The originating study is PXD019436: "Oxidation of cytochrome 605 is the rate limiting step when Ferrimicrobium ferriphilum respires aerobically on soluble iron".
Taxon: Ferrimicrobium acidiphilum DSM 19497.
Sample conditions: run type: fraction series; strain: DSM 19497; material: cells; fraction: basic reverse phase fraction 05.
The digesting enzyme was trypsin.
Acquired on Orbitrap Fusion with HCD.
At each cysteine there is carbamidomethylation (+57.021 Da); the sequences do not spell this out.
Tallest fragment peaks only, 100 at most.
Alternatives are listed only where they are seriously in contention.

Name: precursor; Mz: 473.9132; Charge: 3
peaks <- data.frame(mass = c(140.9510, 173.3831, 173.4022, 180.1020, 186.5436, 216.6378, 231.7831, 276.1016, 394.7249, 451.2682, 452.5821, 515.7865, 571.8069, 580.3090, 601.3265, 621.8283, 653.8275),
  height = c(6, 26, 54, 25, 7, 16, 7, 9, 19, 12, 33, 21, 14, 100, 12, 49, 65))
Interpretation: IM[+15.9949]EEIGIADTRR [almost certain, 99%]
Mods: oxidation on M2 | Precursor mass error: -0.7 ppm | Bonds covered: 6 of 11 | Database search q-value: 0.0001
Assignments: y3++ at 216.6378; y7++ at 394.7249; y8++ at 451.2682; y9++ at 515.7865; y10++ at 580.3090; y11++ at 653.8275; y11-CH4SO++ at 621.8283; parent-CH4SO+++ at 452.5821